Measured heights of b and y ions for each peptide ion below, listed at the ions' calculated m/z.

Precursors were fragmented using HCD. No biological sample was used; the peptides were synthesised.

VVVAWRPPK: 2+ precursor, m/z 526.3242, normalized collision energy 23
147.113; I=7 [y1]
199.144; I=65 [b2]
244.166; I=2 [y2]
298.213; I=24 [b3]
341.218; I=13 [y3]
369.250; I=12 [b4]
377.722; I=3 [y6++]
427.256; I=84 [y7++]
476.790; I=17 [y8++]
497.319; I=10 [y4]
555.329; I=4 [b5]
683.399; I=38 [y5]
711.430; I=11 [b6]
754.436; I=63 [y6]
853.504; I=100 [y7]
952.573; I=3 [y8]

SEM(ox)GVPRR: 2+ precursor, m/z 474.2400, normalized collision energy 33
175.119; I=100 [y1]
217.082; I=46 [b2]
292.685; I=14 [y5++]
366.203; I=40 [y6++]
421.139; I=7 [b4]
428.273; I=37 [y3]
584.363; I=12 [y5]
773.361; I=10 [b7]

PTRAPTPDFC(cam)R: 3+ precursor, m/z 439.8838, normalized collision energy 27
175.119; I=30 [y1]
199.108; I=8 [b2]
213.627; I=8 [b4++]
241.613; I=2 [y3++]
262.153; I=21 [b5++]
312.677; I=76 [b6++]
335.150; I=3 [y2]
347.652; I=100 [y5++]
355.209; I=4 [b3]
361.203; I=5 [b7++]
418.717; I=13 [b8++]
426.246; I=17 [b4]
482.218; I=36 [y3]
482.221; I=36 [y8++]
560.272; I=9 [y9++]
597.245; I=35 [y4]
610.796; I=56 [y10++]
624.346; I=50 [b6]
694.298; I=91 [y5]
795.345; I=4 [y6]

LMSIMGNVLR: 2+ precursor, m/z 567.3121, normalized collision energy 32
175.119; I=6 [y1]
245.132; I=21 [b2]
288.203; I=2 [y2]
332.164; I=15 [b3]
345.192; I=2 [y6++]
387.271; I=2 [y3]
401.734; I=1 [y7++]
445.248; I=1 [b4]
445.250; I=1 [y8++]
501.314; I=3 [y4]
510.770; I=1 [y9++]
558.336; I=36 [y5]
689.376; I=56 [y6]
802.460; I=18 [y7]
846.421; I=1 [b8]
889.492; I=100 [y8]
1020.533; I=10 [y9]

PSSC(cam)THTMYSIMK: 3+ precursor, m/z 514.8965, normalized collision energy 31
147.113; I=31 [y1]
185.092; I=11 [b2]
278.153; I=22 [y2]
335.634; I=11 [b6++]
386.158; I=9 [b7++]
451.678; I=6 [b8++]
478.269; I=2 [y4]
505.744; I=9 [y8++]
533.202; I=8 [b5]
533.210; I=8 [b9++]
556.267; I=3 [y9++]
576.726; I=23 [b10++]
636.283; I=10 [y10++]
641.333; I=10 [y5]
670.261; I=2 [b6]
679.799; I=32 [y11++]
723.315; I=100 [y12++]
772.373; I=16 [y6]
873.421; I=21 [y7]
902.349; I=3 [b8]
1010.480; I=8 [y8]
1111.527; I=3 [y9]
1152.445; I=7 [b10]

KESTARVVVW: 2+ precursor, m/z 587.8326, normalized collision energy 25
205.097; I=24 [y1]
258.145; I=5 [b2]
304.166; I=20 [y2]
337.185; I=1 [b6++]
345.177; I=2 [b3]
386.719; I=2 [b7++]
403.234; I=1 [y3]
436.253; I=21 [b8++]
446.225; I=1 [b4]
485.788; I=100 [b9++]
502.302; I=1 [y4]
517.262; I=1 [b5]
523.785; I=1 [y9++]
658.404; I=2 [y5]
673.363; I=1 [b6]
729.441; I=3 [y6]
772.431; I=2 [b7]
830.488; I=3 [y7]
871.500; I=12 [b8]
917.520; I=25 [y8]
970.568; I=14 [b9]
1046.563; I=23 [y9]

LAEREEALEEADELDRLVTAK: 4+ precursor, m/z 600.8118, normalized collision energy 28
147.113; I=6 [y1]
185.128; I=15 [b2]
218.150; I=4 [y2]
268.164; I=1 [y7+++]
300.161; I=1 [b5++]
314.171; I=2 [b3]
319.198; I=6 [y3]
344.229; I=3 [y6++]
364.682; I=6 [b6++]
387.215; I=1 [y10+++]
400.201; I=16 [b7++]
401.743; I=3 [y7++]
410.894; I=2 [y11+++]
418.266; I=1 [y4]
456.743; I=6 [b8++]
458.285; I=5 [y8++]
470.272; I=1 [b4]
496.923; I=2 [y13+++]
521.264; I=10 [b9++]
522.806; I=11 [y9++]
534.618; I=9 [y14+++]
580.320; I=25 [y10++]
585.786; I=4 [b10++]
599.315; I=2 [b5]
615.838; I=41 [y11++]
680.359; I=82 [y12++]
687.451; I=2 [y6]
696.359; I=4 [y18+++]
728.357; I=15 [b6]
728.366; I=15 [b19+++]
739.373; I=54 [y19+++]
744.881; I=100 [y13++]
763.052; I=59 [y20+++]
799.394; I=68 [b7]
801.423; I=23 [y14++]
836.941; I=5 [y15++]
857.394; I=2 [b15++]
912.479; I=21 [b8]
1041.521; I=7 [b9]
1170.564; I=2 [b10]

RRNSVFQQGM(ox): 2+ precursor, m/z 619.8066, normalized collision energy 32
166.053; I=100 [y1]
223.075; I=31 [y2]
313.210; I=17 [b2]
351.133; I=14 [y3]
380.714; I=17 [b6++]
427.252; I=6 [b3]
444.744; I=58 [b7++]
479.192; I=9 [y4]
508.773; I=56 [b8++]
537.284; I=87 [b9++]
613.353; I=9 [b5]
626.260; I=8 [y5]
760.421; I=17 [b6]
888.480; I=16 [b7]

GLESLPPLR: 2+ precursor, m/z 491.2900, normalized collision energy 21
171.113; I=17 [b2]
175.119; I=2 [y1]
241.658; I=8 [y4++]
300.155; I=9 [b3]
385.256; I=4 [y3]
387.187; I=7 [b4]
406.237; I=5 [y7++]
482.309; I=100 [y4]
500.271; I=14 [b5]
595.393; I=6 [y5]
682.425; I=21 [y6]
811.467; I=13 [y7]

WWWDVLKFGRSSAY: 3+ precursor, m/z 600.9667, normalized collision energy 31
182.081; I=23 [y1]
253.118; I=5 [y2]
340.150; I=1 [y3]
373.166; I=26 [b2]
394.190; I=3 [y7++]
427.182; I=1 [y4]
458.238; I=19 [y8++]
514.780; I=11 [y9++]
564.314; I=22 [y10++]
583.283; I=3 [y5]
621.828; I=24 [y11++]
640.305; I=35 [y6]
674.272; I=2 [b4]
687.859; I=1 [b10++]
714.867; I=100 [y12++]
773.341; I=1 [b5]
774.891; I=1 [b12++]
787.373; I=67 [y7]
807.907; I=57 [y13++]
810.410; I=1 [b13++]
915.468; I=29 [y8]
1028.552; I=16 [y9]
1127.621; I=3 [y10]
1242.648; I=6 [y11]
1428.727; I=1 [y12]

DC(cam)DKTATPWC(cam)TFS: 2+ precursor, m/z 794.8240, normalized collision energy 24
106.050; I=3 [y1]
253.118; I=20 [y2]
276.065; I=7 [b2]
354.166; I=10 [y3]
391.092; I=5 [b3]
445.190; I=3 [b8++]
514.197; I=16 [y4]
519.187; I=5 [b4]
538.229; I=8 [b9++]
618.245; I=9 [b10++]
620.234; I=6 [b5]
668.768; I=10 [b11++]
691.272; I=20 [b6]
792.319; I=100 [b7]
797.329; I=94 [y6]
889.372; I=4 [b8]
898.376; I=14 [y7]
1075.451; I=15 [b9]
1235.482; I=11 [b10]
1313.583; I=3 [y11]
1336.530; I=10 [b11]

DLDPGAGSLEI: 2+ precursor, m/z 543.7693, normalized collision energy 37
132.102; I=100 [y1]
229.118; I=71 [b2]
261.145; I=6 [y2]
344.145; I=18 [b3]
569.257; I=14 [b6]
713.310; I=18 [b8]
743.393; I=15 [y8]

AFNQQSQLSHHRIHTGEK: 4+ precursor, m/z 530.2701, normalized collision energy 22
147.113; I=1 [y1]
219.113; I=13 [b2]
333.156; I=2 [b3]
401.211; I=1 [y10+++]
461.214; I=1 [b4]
489.267; I=1 [y8++]
510.603; I=7 [y13+++]
553.289; I=9 [y14+++]
557.797; I=1 [y9++]
589.273; I=1 [b5]
595.968; I=11 [b15+++]
595.975; I=11 [y15+++]
601.313; I=2 [y10++]
633.989; I=100 [y16+++]
657.855; I=2 [y11++]
657.989; I=1 [b17+++]
683.012; I=6 [y17+++]
721.884; I=2 [y12++]
765.400; I=3 [y13++]
829.430; I=3 [y14++]